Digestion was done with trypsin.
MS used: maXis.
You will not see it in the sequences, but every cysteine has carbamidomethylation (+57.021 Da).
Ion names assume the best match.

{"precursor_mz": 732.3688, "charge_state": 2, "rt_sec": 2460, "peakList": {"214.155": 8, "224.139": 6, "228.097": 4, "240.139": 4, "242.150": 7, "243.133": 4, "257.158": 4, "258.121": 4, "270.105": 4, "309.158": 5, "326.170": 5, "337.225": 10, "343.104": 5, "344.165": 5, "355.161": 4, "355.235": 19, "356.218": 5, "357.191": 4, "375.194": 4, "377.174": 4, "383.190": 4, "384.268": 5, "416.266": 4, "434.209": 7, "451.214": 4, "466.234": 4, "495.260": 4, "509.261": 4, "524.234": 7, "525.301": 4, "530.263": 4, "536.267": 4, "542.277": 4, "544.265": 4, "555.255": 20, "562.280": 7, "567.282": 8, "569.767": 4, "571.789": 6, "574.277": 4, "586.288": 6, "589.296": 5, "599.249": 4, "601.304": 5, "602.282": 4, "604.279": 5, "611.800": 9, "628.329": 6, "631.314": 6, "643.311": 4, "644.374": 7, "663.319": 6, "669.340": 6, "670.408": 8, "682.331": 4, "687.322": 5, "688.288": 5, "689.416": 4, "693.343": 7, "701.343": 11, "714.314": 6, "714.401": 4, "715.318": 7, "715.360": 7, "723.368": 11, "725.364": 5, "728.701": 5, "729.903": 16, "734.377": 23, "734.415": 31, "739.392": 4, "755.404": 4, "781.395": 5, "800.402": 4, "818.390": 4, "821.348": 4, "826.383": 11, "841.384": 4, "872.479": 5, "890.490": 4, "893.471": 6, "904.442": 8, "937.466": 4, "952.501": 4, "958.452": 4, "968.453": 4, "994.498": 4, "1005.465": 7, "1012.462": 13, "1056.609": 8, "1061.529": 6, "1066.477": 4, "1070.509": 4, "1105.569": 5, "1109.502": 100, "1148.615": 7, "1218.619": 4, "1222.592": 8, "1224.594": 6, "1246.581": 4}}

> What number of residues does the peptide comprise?
Residue count: 13.

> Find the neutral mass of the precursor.
From (m/z − 1.00728) × 2 we get 1462.723 Da.

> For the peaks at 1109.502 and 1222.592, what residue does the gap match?
Measured gap 113.090 versus residue mass 113.084: a match to leucine or isoleucine (L/I).

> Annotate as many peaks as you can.
562.280,y5
663.319,y6
826.383,y7
1012.462,y9
1109.502,y10
555.255,y10++
1222.592,y11
611.800,y11++
242.150,b2
355.235,b3
224.139,b2-H2O
337.225,b3-H2O
214.155,a2
723.368,p-H2O++

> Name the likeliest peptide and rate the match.
1) QLLPGEYTQMAGR, probability 99%

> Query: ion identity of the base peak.
The peak at m/z 1109.502 belongs to y10, i.e. the last 10 residues (PGEYTQMAGR), charge 1+.

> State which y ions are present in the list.
y5, y6, y7, y9, y10 and y11.

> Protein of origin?
DExH-box ATP-dependent RNA helicase DExH11 (SKI2, F4JAA5), residues 774 to 786; it is shared, with other genes numbering 4.

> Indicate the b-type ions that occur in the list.
b2 and b3.